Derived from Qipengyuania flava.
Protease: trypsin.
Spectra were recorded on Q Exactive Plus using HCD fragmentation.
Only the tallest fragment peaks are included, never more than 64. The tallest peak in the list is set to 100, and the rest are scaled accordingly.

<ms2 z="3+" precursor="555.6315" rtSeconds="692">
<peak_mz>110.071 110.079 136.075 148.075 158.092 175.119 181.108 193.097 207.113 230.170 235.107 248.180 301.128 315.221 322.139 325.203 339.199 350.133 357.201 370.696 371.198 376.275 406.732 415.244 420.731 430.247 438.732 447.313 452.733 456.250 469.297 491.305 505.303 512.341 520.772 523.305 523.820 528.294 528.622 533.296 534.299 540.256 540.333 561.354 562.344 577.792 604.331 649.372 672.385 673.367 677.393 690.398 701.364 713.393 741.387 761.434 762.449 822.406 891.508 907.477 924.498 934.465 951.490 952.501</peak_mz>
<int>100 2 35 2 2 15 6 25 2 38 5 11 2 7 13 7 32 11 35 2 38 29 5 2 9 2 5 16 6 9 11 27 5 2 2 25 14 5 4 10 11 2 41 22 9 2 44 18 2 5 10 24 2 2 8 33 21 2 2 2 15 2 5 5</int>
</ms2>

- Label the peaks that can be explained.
  110.071 imm H, 604.331 b4, 540.333 b4-CH4SO, 371.198 b5 2+, 230.170 whole tag, 136.075 imm Y, 761.434 y5, 376.275 y1, 690.398 y4, 561.354 y3, 447.313 y2, 924.498 y6, 469.297 b3-CH4SO, 534.299 parent-CH4SO 3+, 533.296 b3, 677.393 b5-CH4SO, 741.387 b5, 452.733 b6 2+, 505.303 a3, 235.107 internal YA, 673.367 y4-NH3, 713.393 a5, 672.385 y4-H2O, 207.113 internal YA-CO, 301.128 internal HY, 907.477 y6-NH3

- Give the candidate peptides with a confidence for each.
  [TMT6plex]-M[Oxidation]GVAHYAENAK[TMT6plex] - confident

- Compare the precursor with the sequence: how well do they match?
  The deviation from the calculated m/z of 555.6325 is -1.9 ppm.

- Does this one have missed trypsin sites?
  Zero missed sites.